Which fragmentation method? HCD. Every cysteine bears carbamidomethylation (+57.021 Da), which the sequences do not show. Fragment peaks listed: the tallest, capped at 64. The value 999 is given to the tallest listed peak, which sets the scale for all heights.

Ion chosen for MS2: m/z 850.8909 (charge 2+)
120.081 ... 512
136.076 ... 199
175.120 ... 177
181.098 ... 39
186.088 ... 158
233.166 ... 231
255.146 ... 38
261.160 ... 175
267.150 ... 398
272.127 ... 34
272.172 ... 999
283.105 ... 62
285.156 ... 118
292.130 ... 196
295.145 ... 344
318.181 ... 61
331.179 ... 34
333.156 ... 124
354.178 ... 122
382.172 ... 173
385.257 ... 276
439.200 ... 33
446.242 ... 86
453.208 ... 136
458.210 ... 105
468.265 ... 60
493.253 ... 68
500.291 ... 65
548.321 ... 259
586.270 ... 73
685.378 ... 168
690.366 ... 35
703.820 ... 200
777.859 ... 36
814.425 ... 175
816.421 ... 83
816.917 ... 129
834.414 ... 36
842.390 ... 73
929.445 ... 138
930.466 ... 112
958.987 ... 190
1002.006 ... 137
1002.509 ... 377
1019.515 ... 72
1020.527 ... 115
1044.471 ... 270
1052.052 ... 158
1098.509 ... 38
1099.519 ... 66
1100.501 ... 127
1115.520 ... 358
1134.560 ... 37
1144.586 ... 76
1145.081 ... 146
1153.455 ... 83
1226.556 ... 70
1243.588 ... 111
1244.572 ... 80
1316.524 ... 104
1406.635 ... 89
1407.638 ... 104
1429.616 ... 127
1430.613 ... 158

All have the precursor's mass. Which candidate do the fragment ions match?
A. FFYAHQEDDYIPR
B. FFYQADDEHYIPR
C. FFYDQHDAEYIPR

Select B (FFYQADDEHYIPR). Totals of matched b and y ions: 12 for A, 18 for B and 12 for C.

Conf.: almost certain, 99%
Identified fragments:
| m/z | ion |
|---|---|
| 120.08 | imm. F |
| 136.08 | imm. Y |
| 175.12 | y1+ |
| 255.15 | y2-NH3+ |
| 267.15 | a2+ |
| 272.17 | y2+ |
| 292.13 | int(YQ) |
| 295.15 | b2+ |
| 385.26 | y3+ |
| 439.20 | int(FYQ) |
| 458.21 | b3+ |
| 548.32 | y4+ |
| 586.27 | b4+ |
| 685.38 | y5+ |
| 703.82 | y11++ |
| 814.43 | y6+ |
| 842.39 | p-NH3++ |
| 929.45 | y7+ |
| 1044.47 | y8+ |
| 1115.52 | y9+ |
| 1153.46 | b9+ |
| 1226.56 | y10-NH3+ |
| 1243.59 | y10+ |
| 1316.52 | b10+ |
| 1406.64 | y11+ |
| 1407.64 | y11+ isotope |
| 1429.62 | b11+ |
| 1430.61 | b11+ isotope |